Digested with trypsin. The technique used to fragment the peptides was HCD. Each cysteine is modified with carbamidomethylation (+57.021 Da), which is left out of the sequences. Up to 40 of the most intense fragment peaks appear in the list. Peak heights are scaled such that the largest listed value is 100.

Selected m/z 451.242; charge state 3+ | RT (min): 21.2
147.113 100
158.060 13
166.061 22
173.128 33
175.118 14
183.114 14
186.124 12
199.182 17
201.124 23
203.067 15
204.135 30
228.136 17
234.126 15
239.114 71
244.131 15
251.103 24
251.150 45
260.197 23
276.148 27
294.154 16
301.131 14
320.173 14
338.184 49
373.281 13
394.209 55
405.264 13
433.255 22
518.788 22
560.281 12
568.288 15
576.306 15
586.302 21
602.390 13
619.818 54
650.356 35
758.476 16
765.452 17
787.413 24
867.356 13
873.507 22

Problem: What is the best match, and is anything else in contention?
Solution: LSDYDKQELLK (99%)

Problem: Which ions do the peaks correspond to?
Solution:
m/z 147.113: y1
m/z 173.128: a2
m/z 183.114: b2-H2O
m/z 201.124: b2
m/z 260.197: y2
m/z 373.281: y3
m/z 518.788: y8²⁺
m/z 576.306: y9²⁺
m/z 619.818: y10²⁺
m/z 758.476: y6
m/z 873.507: y7

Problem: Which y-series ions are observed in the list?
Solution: y1, y2, y3, y6, y7, y8, y9 and y10.